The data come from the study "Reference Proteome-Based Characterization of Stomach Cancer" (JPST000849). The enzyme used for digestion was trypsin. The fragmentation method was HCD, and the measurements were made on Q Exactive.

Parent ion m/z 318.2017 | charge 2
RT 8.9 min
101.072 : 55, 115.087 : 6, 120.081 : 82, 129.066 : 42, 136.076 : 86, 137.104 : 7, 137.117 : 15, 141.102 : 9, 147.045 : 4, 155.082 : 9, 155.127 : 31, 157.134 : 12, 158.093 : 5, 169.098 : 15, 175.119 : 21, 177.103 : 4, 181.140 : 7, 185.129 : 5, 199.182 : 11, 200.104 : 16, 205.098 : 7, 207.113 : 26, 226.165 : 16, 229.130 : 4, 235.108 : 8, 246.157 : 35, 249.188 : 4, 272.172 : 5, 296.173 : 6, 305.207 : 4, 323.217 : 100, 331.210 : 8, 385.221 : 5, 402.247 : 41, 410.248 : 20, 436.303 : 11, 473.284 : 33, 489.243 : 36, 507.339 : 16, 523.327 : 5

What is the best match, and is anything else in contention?
GAAIPAK(+8), very strong, 99%

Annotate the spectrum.
ion	m/z
a2+	101.072
b2+	129.066
y1-H2O+	137.117
y1+	155.127
b3+	200.104
y2+	226.165
y3-H2O+	305.207
y3+	323.217
y4+	436.303
y5+	507.339

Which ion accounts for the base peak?
That's y3+ at m/z 323.217, in other words the last 3 residues (PAK), charge 1+.